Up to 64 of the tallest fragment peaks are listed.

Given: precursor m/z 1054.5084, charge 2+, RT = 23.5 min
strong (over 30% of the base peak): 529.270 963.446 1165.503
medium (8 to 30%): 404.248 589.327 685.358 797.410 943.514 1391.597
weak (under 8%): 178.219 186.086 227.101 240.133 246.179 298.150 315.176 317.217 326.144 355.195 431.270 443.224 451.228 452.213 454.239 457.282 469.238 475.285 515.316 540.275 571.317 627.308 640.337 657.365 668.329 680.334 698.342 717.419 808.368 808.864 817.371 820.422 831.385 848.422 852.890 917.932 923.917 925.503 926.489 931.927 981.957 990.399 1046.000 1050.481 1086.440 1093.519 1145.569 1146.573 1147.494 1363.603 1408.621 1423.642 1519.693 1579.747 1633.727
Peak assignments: 246.179 = y2 +VK, 317.217 = y3 +A, 404.248 = y4 +S, 475.285 = y5 +A, 589.327 = y6 +N, 717.419 = y7 +K, 943.514 = y9 +PE, 1145.569 = y11 +SD, 1579.747 = y15, 315.176 = b3 +GTR, 529.270 = b5 +VD, 685.358 = b7 +GV, 848.422 = b8 +Y, 963.446 = b9 +D, 1050.481 = b10 +S, 1165.503 = b11 +D, 1391.597 = b13 +PE, 1519.693 = b14 +K, 1633.727 = b15 +N, 817.371 = b15(2+), 852.890 = b16(2+) +A, 931.927 = b18(2+) +SA, 571.317 = y6-18, 925.503 = y9-18, 926.489 = y9-17, 298.150 = b3-17, 668.329 = b7-17, 1147.494 = b11-18, 808.368 = b15-18(2+), 808.864 = b15-17(2+), 657.365 = a7, 820.422 = a8, 1363.603 = a13, 1046.000 = precursor-17(2+), 186.086 = internal NA, 227.101 = internal PE, 355.195 = internal PEK, 443.224 = internal EKNA, 469.238 = internal PEKN, 540.275 = internal PEKNA, 627.308 = internal PEKNAS, 1146.573 = y11 iso1
Putative IDs: {"GTRVDGVYDSDPEKNASAVK": "99%"}
Monoisotopic mass: 2107.0182 Da
Precursor error: -7.6 ppm
Share of listed intensity explained: 83%
Bonds covered: 13 of 19
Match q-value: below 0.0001
Protein's organism: Flavobacterium johnsoniae
Observed mass: 2107.002 Da
Order taken from the database: G1-R3, V4-D5, G6-V7, P12-E13, V19-K20

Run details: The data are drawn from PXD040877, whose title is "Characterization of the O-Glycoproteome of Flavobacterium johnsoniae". The sample material stems from Flavobacterium johnsoniae UW101. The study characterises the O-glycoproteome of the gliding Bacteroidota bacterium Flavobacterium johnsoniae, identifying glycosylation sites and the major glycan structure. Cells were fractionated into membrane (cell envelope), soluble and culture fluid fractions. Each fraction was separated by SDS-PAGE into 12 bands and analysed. The digesting enzyme was trypsin. The experiment used Orbitrap Fusion Lumos as its mass spectrometer.